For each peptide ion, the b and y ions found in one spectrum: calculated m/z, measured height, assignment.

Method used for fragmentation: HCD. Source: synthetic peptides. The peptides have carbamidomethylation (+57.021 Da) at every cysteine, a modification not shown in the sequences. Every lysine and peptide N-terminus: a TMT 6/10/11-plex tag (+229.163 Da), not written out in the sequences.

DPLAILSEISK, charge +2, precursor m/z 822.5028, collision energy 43
345.197; 100 <b1> | 376.276; 19 <y1> | 442.250; 13 <b2> | 463.308; 29 <y2> | 555.334; 25 <b3> | 576.392; 15 <y3> |
626.371; 46 <b4> | 705.434; 6 <y4> | 739.455; 19 <b5> | 792.466; 16 <y5> | 852.539; 7 <b6> | 905.551; 13 <y6> |
939.571; 4 <b7> | 1018.635; 5 <y7> | 1068.614; 4 <b8> | 1089.672; 5 <y8> | 1181.698; 1 <b9> | 1299.808; 7 <y10>

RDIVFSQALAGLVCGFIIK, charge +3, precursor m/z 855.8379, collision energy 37
251.153; 5 <b2^2> | 357.229; 5 <b4^2> | 376.276; 97 <y1> | 386.271; 5 <b1> | 430.763; 5 <b5^2> | 474.279; 7 <b6^2> |
489.360; 63 <y2> | 501.298; 7 <b2> | 533.320; 3 <y7^2> | 538.309; 75 <b7^2> | 573.827; 100 <b8^2> | 602.444; 32 <y3> |
630.369; 57 <b9^2> | 665.888; 46 <b10^2> | 694.398; 68 <b11^2> | 713.451; 6 <b4> | 749.512; 11 <y4> | 750.940; 14 <b12^2> |
806.534; 35 <y5> | 909.001; 4 <b15^2> | 947.551; 6 <b6> | 966.564; 42 <y6> | 1065.633; 16 <y7> | 1075.610; 10 <b7> |
1146.647; 21 <b8> | 1235.738; 8 <y9> | 1259.731; 7 <b9> | 1387.790; 21 <b11> | 1500.874; 8 <b12>

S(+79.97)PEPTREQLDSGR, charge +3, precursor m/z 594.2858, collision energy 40
175.119; 24 <y1> | 232.140; 3 <y2> | 319.172; 100 <y3> | 397.169; 28 <b1> | 434.199; 11 <y4> | 480.746; 3 <y8^2> |
489.236; 2 <b6^2> | 494.221; 1 <b2> | 531.270; 1 <y9^2> | 547.283; 12 <y5> | 553.758; 1 <b7^2> | 579.797; 53 <y10^2> |
617.787; 2 <b8^2> | 623.264; 15 <b3> | 644.318; 2 <y11^2> | 675.342; 13 <y6> | 692.844; 43 <y12^2> | 731.842; 4 <b10^2> |
804.385; 11 <y7>

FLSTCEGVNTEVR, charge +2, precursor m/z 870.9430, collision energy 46
175.119; 96 <y1> | 274.187; 69 <y2> | 377.239; 100 <b1> | 387.709; 2 <y7^2> | 403.230; 6 <y3> | 490.323; 43 <b2> |
504.278; 7 <y4> | 577.355; 33 <b3> | 618.321; 4 <y5> | 678.402; 20 <b4> | 717.389; 2 <y6> | 774.410; 14 <y7> |
838.433; 12 <b5> | 903.453; 3 <y8> | 967.476; 10 <b6> | 1024.497; 19 <b7> | 1063.484; 3 <y9> | 1164.531; 1 <y10> |
1251.563; 1 <y11>

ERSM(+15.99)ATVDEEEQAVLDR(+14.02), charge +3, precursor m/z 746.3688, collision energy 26
189.135; 62 <y1> | 301.677; 3 <b3^2> | 304.162; 3 <y2> | 359.213; 4 <b1> | 375.194; 4 <b4^2> | 410.713; 3 <b5^2> |
417.246; 15 <y3> | 461.237; 7 <b6^2> | 510.771; 15 <b7^2> | 516.314; 12 <y4> | 568.284; 100 <b8^2> | 587.351; 21 <y5> |
632.806; 18 <b9^2> | 697.327; 31 <b10^2> | 715.410; 23 <y6> | 761.848; 26 <b11^2> | 825.878; 23 <b12^2> | 844.452; 15 <y7> |
861.396; 18 <b13^2> | 910.930; 13 <b14^2> | 973.495; 11 <y8> | 1024.986; 31 <b16^2> | 1102.537; 28 <y9> | 1217.564; 7 <y10>

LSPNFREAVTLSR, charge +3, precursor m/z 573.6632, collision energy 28
175.119; 84 <y1> | 262.151; 10 <y2> | 343.254; 31 <b1> | 375.235; 11 <y3> | 430.286; 61 <b2> | 472.779; 47 <b6^2> |
476.283; 48 <y4> | 537.301; 17 <b7^2> | 539.804; 12 <y9^2> | 572.819; 23 <b8^2> | 575.351; 37 <y5> | 622.353; 43 <b9^2> |
641.382; 68 <b4> | 645.352; 23 <y11^2> | 646.388; 60 <y6> | 672.877; 94 <b10^2> | 688.868; 56 <y12^2> | 729.419; 70 <b11^2> |
772.935; 100 <b12^2> | 775.431; 69 <y7> | 788.450; 21 <b5>

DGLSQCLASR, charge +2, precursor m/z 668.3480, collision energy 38
175.119; 80 <y1> | 262.151; 14 <y2> | 333.188; 15 <y3> | 345.197; 67 <b1> | 402.219; 31 <b2> | 446.272; 9 <y4> |
515.303; 56 <b3> | 602.335; 32 <b4> | 606.303; 13 <y5> | 730.393; 58 <b5> | 734.361; 8 <y6> | 821.393; 33 <y7> |
890.424; 56 <b6> | 934.477; 7 <y8> | 991.499; 100 <y9> | 1003.508; 26 <b7> | 1074.545; 15 <b8> | 1161.577; 19 <b9>

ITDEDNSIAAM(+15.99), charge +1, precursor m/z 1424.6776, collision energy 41
343.254; 63 <b1> | 444.302; 20 <b2> | 559.329; 100 <b3> | 688.371; 25 <b4> | 803.398; 94 <b5> | 917.441; 54 <b6> |
1004.473; 35 <b7> | 1117.557; 4 <b8>

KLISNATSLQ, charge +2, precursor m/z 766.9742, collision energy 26
147.076; 21 <y1> | 260.160; 13 <y2> | 347.193; 3 <y3> | 448.240; 4 <y4> | 507.839; 11 <b5^2> | 519.277; 2 <y5> |
543.358; 20 <b6^2> | 587.428; 7 <b1> | 593.882; 51 <b7^2> | 637.398; 100 <b8^2> | 693.940; 83 <b9^2> | 700.512; 6 <b2> |
720.352; 2 <y7> | 813.596; 13 <b3> | 900.628; 5 <b4> | 1014.671; 9 <b5> | 1085.708; 13 <b6> | 1186.756; 15 <b7> |
1273.788; 14 <b8> | 1386.872; 9 <b9>

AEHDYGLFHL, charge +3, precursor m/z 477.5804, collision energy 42
132.102; 3 <y1> | 269.161; 34 <y2> | 284.158; 41 <b3^2> | 301.207; 26 <b1> | 341.672; 86 <b4^2> | 416.229; 4 <y3> |
423.203; 15 <b5^2> | 430.250; 100 <b2> | 451.714; 71 <b6^2> | 567.309; 9 <b3> | 586.335; 2 <y5> | 682.336; 18 <b4> |
845.399; 2 <b5> | 902.421; 10 <b6> | 1015.505; 1 <b7>

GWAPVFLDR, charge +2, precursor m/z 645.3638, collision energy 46
175.119; 98 <y1> | 287.192; 44 <b1> | 290.146; 8 <y2> | 325.187; 1 <y5^2> | 403.230; 5 <y3> | 473.271; 50 <b2> |
544.308; 100 <b3> | 550.298; 7 <y4> | 641.361; 13 <b4> | 649.367; 3 <y5> | 740.429; 24 <b5> | 746.420; 14 <y6> |
817.457; 6 <y7> | 887.498; 4 <b6> | 1003.536; 2 <y8>

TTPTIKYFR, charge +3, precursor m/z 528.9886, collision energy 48
175.119; 100 <y1> | 322.187; 7 <y2> | 331.218; 24 <b1> | 432.266; 34 <b2> | 478.300; 2 <y5^2> | 485.251; 6 <y3> |
528.824; 12 <y6^2> | 529.318; 48 <b3> | 550.858; 8 <b6^2> | 577.350; 8 <y7^2> | 627.874; 2 <y8^2> | 630.366; 12 <b4> |
743.450; 3 <b5> | 842.509; 2 <y4> | 955.593; 1 <y5> | 1056.640; 1 <y6> | 1153.693; 4 <y7>

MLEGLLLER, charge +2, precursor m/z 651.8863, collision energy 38
175.119; 100 <y1> | 304.162; 6 <y2> | 361.211; 39 <b1> | 417.246; 5 <y3> | 474.295; 19 <b2> | 530.330; 4 <y4> |
603.337; 17 <b3> | 660.359; 24 <b4> | 700.435; 23 <y6> | 773.443; 36 <b5> | 829.478; 8 <y7> | 886.527; 30 <b6> |
942.562; 15 <y8> | 999.611; 8 <b7> | 1128.654; 9 <b8>